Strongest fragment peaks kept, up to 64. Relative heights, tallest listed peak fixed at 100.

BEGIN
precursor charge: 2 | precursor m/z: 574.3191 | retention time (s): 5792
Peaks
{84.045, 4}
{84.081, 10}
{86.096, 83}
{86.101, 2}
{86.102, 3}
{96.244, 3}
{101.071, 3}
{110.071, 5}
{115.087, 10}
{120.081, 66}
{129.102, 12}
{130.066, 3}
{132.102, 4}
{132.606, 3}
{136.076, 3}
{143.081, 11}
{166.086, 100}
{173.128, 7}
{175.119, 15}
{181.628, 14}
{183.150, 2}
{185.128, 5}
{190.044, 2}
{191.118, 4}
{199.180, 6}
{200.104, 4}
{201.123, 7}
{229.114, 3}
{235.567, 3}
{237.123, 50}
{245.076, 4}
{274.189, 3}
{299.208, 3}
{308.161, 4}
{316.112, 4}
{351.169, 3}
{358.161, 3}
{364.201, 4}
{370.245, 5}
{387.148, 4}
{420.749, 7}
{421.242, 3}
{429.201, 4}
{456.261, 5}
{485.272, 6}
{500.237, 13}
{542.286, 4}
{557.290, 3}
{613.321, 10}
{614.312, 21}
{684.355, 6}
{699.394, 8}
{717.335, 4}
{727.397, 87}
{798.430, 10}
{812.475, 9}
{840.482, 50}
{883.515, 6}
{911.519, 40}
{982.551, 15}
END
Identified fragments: 166.086 is y1, 237.123 is y2, 308.161 is y3, 421.242 is y4, 299.208 is b3, 370.245 is b4, 485.272 is b5, 614.312 is b6, 727.397 is b7, 364.201 is b7++, 840.482 is b8, 420.749 is b8++, 911.519 is b9, 456.261 is b9++, 982.551 is b10, 115.087 is int AA-CO, 143.081 is int AA, 185.128 is int LA, 245.076 is int DE, 316.112 is int ADE, 358.161 is int DEI, 387.148 is int AADE, 429.201 is int ADEI, 84.045 is Imm-E-H2O, 84.081 is Imm-K-NH3, 86.096 is Imm-L/I, 120.081 is Imm-F
Proposed peptide: KVAADEILAAF
Chance of being right: 0.99
PTMs: none | Molecular formula: C53H86N12O16 | Precursor mass error: -4.2 ppm | Explained intensity: 76% | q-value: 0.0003 | Cleavage: one end was not made by the enzyme

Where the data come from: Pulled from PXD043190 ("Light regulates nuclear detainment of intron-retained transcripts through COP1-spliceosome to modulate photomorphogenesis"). Biological source: Arabidopsis thaliana. Sample conditions: genotype: DCS2 overexpression (YFP tag); treatment: immunoprecipitation bait DCS2 (YFP tag). Protease used: trypsin. Mass spectrometer Orbitrap Fusion, fragmentation HCD.